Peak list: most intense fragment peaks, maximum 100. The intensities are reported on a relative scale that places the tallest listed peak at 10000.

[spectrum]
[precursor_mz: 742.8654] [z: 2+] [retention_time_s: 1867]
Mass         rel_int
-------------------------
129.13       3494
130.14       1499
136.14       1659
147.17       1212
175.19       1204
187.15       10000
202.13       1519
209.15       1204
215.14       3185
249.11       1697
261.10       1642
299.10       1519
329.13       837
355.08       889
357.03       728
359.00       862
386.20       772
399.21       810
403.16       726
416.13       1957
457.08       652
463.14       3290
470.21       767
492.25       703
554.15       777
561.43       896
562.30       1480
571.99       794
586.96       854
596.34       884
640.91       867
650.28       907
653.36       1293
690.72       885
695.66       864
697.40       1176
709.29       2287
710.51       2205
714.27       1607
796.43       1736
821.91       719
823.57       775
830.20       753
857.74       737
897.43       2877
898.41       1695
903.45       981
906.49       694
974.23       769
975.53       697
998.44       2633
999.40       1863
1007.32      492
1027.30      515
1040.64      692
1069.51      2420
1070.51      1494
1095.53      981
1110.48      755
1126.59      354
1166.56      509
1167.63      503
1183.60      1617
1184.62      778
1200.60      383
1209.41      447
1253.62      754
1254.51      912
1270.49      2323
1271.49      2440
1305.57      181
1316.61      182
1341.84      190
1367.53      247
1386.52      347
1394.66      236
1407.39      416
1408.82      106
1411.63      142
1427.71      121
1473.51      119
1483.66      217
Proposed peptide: TLSNATTSFVSDNK (confidence 99%)
PTMs: none | Formula: C62H101N17O25 | Precursor mass error: +0.5 ppm | Matched intensity: 52% | Bond coverage: 11 of 13 | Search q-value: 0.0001 | Neutral mass: 1483.716 Da | Order not shown by the fragments: T1-L2, S11-D12
Fragment ions: y1-H2O at 129.13, y1 at 147.17, a2 at 187.15, b2 at 215.14, y2 at 261.10, b4-NH3 at 399.21, b4 at 416.13, y4 at 463.14, b5-NH3 at 470.21, y5 at 562.30, y6 at 709.29, y7 at 796.43, y8 at 897.43, y8 iso1 at 898.41, b9-NH3 at 906.49, y9 at 998.44, y9 iso1 at 999.40, y10 at 1069.51, y10 iso1 at 1070.51, y11-NH3 at 1166.56, y11 at 1183.60, y11 iso1 at 1184.62, y12-NH3 at 1253.62, y12 at 1270.49

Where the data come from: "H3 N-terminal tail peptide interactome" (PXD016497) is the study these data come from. Sampled organism(s): Xenopus laevis. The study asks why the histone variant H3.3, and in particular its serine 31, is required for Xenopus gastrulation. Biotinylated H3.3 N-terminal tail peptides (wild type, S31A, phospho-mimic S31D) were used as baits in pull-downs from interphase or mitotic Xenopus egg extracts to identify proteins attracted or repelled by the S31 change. Sample details: material: egg extract; extract: biotinylated H3.3 N-terminal tail peptide pull-down, streptavidin beads. The digesting enzyme was trypsin. Spectra from Orbitrap Fusion, fragmentation method HCD. MS2 resolution: low (0.5 m/z tolerance).